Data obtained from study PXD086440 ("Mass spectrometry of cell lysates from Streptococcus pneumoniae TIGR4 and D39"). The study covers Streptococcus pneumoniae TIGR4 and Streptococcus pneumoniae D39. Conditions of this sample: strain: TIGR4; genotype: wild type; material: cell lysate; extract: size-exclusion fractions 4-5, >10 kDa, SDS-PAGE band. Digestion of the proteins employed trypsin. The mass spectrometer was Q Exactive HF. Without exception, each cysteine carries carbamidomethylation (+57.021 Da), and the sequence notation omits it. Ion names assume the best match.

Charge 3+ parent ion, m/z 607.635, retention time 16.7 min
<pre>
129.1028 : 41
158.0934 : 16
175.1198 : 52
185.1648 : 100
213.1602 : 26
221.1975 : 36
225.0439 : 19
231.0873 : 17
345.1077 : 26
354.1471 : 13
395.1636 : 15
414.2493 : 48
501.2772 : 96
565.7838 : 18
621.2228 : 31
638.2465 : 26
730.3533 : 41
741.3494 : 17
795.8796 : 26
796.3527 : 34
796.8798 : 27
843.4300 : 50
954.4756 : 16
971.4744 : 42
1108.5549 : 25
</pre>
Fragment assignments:
* 175.1198 = y1 +R
* 414.2493 = y4 +PAA
* 501.2772 = y5 +S
* 730.3533 = y7 +ND
* 843.4300 = y8 +L
* 971.4744 = y9 +Q
* 1108.5549 = y10 +H
* 213.1602 = b2 +LV
* 158.0934 = y1-NH3
* 954.4756 = y9-NH3
* 795.8796 = y14-H2O++
* 796.3527 = y14-NH3++
* 185.1648 = a2
First choice: LVQNEEHQLNDSPAAR 0.99
Mods: none
Theoretical neutral mass: 1819.8813 Da
Matched intensity: 67%
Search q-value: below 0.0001
Stretches of unproven order: L1-V2, Q3-E6, N10-D11, P13-A15